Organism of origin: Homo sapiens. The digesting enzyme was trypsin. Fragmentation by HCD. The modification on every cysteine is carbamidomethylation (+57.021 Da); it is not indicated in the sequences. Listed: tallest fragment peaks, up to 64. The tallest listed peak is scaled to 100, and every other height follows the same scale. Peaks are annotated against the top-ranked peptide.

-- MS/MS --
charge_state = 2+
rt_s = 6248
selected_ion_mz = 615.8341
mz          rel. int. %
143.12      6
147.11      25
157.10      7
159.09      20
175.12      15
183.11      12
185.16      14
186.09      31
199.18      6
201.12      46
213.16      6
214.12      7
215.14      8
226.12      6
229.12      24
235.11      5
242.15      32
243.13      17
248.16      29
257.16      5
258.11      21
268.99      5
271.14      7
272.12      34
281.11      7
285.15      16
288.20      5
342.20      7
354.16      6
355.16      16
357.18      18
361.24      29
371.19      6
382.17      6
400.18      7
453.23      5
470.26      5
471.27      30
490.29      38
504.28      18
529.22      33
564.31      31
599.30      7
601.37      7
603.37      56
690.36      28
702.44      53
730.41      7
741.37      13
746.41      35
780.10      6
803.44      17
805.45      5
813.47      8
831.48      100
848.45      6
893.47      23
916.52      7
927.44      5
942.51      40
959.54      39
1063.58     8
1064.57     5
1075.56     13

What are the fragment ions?
147.11	y1
248.16	y2
361.24	y3
490.29	y4
603.37	y5
702.44	y6
831.48	y7
959.54	y8
272.12	b2
400.18	b3
529.22	b4
813.47	y7-H2O
942.51	y8-NH3
471.27	y8-H2O²⁺
382.17	b3-H2O
185.16	internal VI-CO
201.12	internal EV-CO
213.16	internal VI
215.14	internal LT
229.12	internal EV
242.15	internal LQ
243.13	internal IE
258.11	internal QE
342.20	internal EVI
357.18	internal QEV
371.19	internal LQE
470.26	internal LQEV

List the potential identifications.
1. (+43.01)-DLQEVIELTK	high

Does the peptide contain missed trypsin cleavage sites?
Missed cleavages: none.

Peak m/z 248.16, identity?
m/z 248.16 is assigned as y2, that is, the last 2 residues (TK), charge 1+.

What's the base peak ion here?
The peak at m/z 831.48 comes from y7, that is, the last 7 residues (EVIELTK), charge 1+.

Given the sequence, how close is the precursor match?
Calc. m/z 615.8324, error +2.7 ppm.